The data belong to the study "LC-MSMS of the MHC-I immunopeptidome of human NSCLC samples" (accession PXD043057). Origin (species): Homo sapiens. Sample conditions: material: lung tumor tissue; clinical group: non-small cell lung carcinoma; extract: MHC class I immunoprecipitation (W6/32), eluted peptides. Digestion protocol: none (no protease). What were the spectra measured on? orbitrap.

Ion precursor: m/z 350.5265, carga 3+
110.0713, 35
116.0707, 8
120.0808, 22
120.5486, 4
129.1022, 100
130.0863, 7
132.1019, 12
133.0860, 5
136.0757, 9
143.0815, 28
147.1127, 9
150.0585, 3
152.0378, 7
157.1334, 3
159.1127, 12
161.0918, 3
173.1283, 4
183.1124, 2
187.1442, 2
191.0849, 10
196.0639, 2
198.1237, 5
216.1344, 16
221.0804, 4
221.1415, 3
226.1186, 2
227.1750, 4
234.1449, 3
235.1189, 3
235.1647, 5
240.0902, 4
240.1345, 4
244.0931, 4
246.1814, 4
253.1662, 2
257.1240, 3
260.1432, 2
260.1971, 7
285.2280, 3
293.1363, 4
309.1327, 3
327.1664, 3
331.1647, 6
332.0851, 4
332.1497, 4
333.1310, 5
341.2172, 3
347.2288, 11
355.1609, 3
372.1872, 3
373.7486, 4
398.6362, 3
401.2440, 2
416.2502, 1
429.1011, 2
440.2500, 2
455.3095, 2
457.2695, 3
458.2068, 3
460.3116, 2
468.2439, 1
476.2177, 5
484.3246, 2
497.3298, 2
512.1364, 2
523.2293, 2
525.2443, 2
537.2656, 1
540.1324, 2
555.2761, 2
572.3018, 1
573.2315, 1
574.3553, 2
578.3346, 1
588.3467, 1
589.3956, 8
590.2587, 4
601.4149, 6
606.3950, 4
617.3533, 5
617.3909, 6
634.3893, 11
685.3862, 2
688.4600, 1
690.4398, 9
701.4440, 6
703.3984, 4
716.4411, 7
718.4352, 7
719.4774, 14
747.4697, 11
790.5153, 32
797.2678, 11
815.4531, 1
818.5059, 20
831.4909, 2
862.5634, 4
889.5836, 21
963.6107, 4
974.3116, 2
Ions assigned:
- y1, 132.10
- y2, 260.20
- y3, 347.23
- y4, 460.31
- y5, 574.36
- y6, 703.40
- y7, 831.49
- y7++, 416.25
- b4, 476.22
- b5, 590.26
- y6-H2O, 685.39
- b4-H2O, 458.21
- b5-NH3, 573.23
- a2, 191.08
Interpretation: SMKENISKL (confidence 90%)
Modified residues: none
Calculated mass: 1048.5587 Da
Precursor mass error: -1.0 ppm
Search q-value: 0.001
Source protein: Enhancer of mRNA-decapping protein 4 (EDC4, Q6P2E9)
Taxon: Homo sapiens
Observed mass: 1048.558 Da
Residues whose order the peaks leave open: S1-M2